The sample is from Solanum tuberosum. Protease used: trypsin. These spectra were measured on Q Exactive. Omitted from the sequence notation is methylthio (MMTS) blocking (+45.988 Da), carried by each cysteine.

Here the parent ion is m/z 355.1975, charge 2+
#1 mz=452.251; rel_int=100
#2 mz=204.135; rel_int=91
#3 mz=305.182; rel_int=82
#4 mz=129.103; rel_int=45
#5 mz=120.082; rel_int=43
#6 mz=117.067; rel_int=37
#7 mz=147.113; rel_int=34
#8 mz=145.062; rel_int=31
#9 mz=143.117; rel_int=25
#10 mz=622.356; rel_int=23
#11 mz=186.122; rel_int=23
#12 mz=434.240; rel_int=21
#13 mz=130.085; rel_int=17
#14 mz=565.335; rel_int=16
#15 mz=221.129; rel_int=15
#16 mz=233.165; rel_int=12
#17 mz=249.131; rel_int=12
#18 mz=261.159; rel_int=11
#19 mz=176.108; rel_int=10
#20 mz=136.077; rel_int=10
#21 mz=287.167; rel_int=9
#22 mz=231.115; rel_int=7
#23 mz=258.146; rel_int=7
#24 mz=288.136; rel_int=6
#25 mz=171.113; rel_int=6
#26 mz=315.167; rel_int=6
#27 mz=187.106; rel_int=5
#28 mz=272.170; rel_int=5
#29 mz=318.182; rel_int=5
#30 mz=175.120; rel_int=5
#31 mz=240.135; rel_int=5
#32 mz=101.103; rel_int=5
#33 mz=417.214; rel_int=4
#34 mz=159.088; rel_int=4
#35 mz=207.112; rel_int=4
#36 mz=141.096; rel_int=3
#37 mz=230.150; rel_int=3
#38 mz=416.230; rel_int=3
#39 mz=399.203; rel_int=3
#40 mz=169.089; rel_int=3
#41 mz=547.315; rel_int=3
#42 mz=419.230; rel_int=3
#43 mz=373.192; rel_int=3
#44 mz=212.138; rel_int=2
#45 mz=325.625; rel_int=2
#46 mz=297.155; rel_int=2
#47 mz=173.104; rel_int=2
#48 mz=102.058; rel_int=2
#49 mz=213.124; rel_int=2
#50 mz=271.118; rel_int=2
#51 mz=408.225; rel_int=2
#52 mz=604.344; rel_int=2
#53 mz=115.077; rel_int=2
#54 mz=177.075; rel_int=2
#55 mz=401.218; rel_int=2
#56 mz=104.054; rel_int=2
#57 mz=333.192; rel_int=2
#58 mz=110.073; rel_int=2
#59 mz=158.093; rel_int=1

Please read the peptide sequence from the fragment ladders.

The precursor at m/z 355.1975, charge 2+, has a neutral mass of 708.380 Da.

Take water plus a proton (19.018) as the start and read the y series from the C-terminus:
y1 147.113: +128.095 = K
y2 204.135: +57.022 = G
y3 305.182: +101.047 = T
y4 452.251: +147.069 = F
y5 565.335: +113.084 = L/I
y6 622.356: +57.021 = G
Last y ion to whole peptide (MH+): 87.03 = S

The b series is read from the N-terminus and starts from a proton (1.007):
b2 145.062: +144.055 = a mass that would fit G + S
b3 258.146: +113.084 = L/I

Assigned peptide SGIFTGK, theoretical mass 708.381 Da. The masses do not tell L from I, so that choice is not read from the ladders.

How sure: very strong
Peak assignments:
  117.067 a2
  120.082 imm. F
  129.103 y1-H2O
  130.085 y1-NH3
  143.117 internal GI-CO
  145.062 b2
  147.113 y1
  171.113 internal GI
  186.122 y2-H2O
  187.106 y2-NH3
  204.135 y2
  230.150 a3
  233.165 internal IF-CO
  240.135 b3-H2O
  258.146 b3
  261.159 internal IF
  305.182 y3
  318.182 internal GIF
  419.230 internal GIFT
  434.240 y4-H2O
  452.251 y4
  565.335 y5
  604.344 y6-H2O
  622.356 y6